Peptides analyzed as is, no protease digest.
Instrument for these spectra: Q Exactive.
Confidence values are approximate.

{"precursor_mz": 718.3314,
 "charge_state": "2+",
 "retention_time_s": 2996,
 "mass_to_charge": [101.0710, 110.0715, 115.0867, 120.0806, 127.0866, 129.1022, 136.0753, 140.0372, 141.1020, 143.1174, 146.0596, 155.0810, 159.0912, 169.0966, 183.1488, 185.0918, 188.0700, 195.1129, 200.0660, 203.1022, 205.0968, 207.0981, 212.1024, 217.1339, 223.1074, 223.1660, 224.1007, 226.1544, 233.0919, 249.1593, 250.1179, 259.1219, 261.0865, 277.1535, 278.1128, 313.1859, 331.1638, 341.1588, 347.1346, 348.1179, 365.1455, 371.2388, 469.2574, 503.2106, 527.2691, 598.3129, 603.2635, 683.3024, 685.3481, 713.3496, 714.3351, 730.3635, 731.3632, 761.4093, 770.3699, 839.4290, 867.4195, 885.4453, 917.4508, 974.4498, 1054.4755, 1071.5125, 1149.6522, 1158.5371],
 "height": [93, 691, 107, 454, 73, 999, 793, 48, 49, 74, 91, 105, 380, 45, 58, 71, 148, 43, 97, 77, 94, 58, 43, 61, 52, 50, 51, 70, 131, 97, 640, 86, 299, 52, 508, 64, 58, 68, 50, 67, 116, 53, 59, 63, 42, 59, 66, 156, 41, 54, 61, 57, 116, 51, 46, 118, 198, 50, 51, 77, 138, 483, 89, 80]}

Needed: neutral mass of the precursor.
1434.648 Da, where the mass equals 2 times (m/z − 1.00728).

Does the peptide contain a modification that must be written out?
No reportable modification.

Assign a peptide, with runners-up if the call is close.
NYSPGWKFNHW
Posterior probability: 99%

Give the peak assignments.
immonium H = 110.07, immonium F = 120.08, internal-PG-CO = 127.09, immonium Y = 136.08, internal-PG = 155.08, immonium W = 159.09, internal-SP = 185.09, y1 = 205.10, a2 = 250.12, b2-NH3 = 261.09, b2 = 278.11, internal-PGW = 341.16, b3-H2O = 347.13, b3-NH3 = 348.12, b3 = 365.15, internal-PGWK = 469.26, internal-KFNH = 527.27, y4 = 603.26, y5-NH3 = 714.34, internal-PGWKFN = 730.36, y5 = 731.36, y6 = 917.45, y7 = 974.45, y8-NH3 = 1054.48, y8 = 1071.51, y9 = 1158.54